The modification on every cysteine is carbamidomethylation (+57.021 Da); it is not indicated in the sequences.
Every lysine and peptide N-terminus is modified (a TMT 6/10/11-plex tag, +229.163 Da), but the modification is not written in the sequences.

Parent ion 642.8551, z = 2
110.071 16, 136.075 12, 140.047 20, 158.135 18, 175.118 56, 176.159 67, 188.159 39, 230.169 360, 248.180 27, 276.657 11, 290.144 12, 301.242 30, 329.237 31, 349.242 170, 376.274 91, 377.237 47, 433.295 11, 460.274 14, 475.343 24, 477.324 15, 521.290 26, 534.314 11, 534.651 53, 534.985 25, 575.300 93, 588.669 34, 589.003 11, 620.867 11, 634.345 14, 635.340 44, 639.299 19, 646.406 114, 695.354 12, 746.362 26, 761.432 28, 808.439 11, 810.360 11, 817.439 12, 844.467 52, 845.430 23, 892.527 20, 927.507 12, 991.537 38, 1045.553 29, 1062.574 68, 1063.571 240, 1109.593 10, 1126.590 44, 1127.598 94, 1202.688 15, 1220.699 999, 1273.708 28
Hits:
1. FM(+15.99)DGNVK	0.98
Chemical formula: C51[13C]8H95N11[15N]2O16S
Calculated monoisotopic mass: 1283.6950 Da
Error: +0.5 ppm
Share of listed intensity explained: 33%
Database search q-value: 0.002
Precursor neutral mass: 1283.696 Da
Order not shown by the fragments: G4-N5
What each peak is:
ion	m/z
y1+	376.274
y2+	475.343
y4+	646.406
y5+	761.432
b1+	377.237
b3+	639.299
b5+	810.360
y6-CH4SO+	844.467
b2-CH4SO+	460.274
b3-CH4SO+	575.300
b5-CH4SO+	746.362
b6-CH4SO+	845.430
a1+	349.242
precursor-NH3++	634.345
cleaved tag	230.169

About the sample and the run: This one is from Nematostella vectensis. Sample conditions: material: decellularized mesoglea (extracellular matrix). The proteins underwent trypsin digestion. Recorded on Q Exactive.